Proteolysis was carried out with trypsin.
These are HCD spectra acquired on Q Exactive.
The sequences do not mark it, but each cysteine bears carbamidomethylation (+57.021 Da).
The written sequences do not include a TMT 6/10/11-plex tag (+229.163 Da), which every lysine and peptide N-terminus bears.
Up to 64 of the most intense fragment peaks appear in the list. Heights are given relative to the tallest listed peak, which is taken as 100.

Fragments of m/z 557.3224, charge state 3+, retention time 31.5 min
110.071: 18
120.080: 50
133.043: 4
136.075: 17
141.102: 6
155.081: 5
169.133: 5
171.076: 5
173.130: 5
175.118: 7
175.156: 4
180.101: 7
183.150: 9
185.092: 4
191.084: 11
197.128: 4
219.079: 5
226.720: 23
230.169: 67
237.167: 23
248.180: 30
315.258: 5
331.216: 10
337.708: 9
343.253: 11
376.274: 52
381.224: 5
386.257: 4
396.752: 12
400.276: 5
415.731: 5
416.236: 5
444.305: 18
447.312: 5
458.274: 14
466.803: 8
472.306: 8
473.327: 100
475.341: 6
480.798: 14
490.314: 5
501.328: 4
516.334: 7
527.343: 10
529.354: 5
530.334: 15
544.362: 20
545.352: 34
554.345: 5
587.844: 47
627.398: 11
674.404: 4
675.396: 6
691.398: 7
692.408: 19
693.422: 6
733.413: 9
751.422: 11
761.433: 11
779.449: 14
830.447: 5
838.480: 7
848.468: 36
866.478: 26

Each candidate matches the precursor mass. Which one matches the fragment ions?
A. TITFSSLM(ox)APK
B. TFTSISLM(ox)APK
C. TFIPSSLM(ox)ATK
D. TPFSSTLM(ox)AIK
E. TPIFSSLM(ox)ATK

TITFSSLM(ox)APK, choice A.

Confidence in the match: almost certain
Fragment ions: {"y2": 473.327, "intact tag": 230.169, "y1": 376.274, "immonium F": 120.080, "b6-H2O": 848.468, "b3": 545.352, "b6": 866.478, "y2(2+)": 237.167, "y3": 544.362, "b2": 444.305, "b5": 779.449, "b5-H2O": 761.433, "y4-CH4SO": 627.398, "internal-M(ox)A-CO": 191.084, "b1": 331.216, "a6": 838.480, "y4": 691.398, "internal-M(ox)A": 219.079, "b4-H2O": 674.404}